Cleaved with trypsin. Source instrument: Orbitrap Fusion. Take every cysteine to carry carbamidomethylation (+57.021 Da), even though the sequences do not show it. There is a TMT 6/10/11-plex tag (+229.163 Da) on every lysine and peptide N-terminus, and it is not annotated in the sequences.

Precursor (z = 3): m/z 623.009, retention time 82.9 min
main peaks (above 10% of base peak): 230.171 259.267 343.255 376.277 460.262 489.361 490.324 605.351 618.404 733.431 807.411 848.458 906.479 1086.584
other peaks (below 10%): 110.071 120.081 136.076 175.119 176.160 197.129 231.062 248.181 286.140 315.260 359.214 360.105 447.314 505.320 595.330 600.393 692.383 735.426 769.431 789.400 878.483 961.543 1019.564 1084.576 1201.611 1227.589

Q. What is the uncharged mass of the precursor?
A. The neutral mass is 1866.005 Da, from (m/z − 1.00728) × 3.

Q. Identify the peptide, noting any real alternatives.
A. IFN[Deamidated]SDVLN[Deamidated]DELK
Confidence: 0.99

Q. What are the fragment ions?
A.
b_5: 807.411
y_1: 376.277
y_5: 848.458
b_3: 605.351
y_2: 489.361
b_6: 906.479
cleaved tag: 230.171
y_3: 618.404
b_1: 343.255
y_4: 733.431
b_2: 490.324
imm. F: 120.081
a_6: 878.483
internal-N[Deamidated]D: 231.062
y_6: 961.543
y_3-H2O: 600.393
internal-N[Deamidated]DE: 360.105
a_1: 315.260
b_4: 692.383
b_5-H2O: 789.400
b_7: 1019.564

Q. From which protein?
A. Uncharacterized protein YybI (yybI, P37495), residues 136 to 147.

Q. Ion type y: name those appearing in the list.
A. y1, y2, y3, y4, y5 and y6.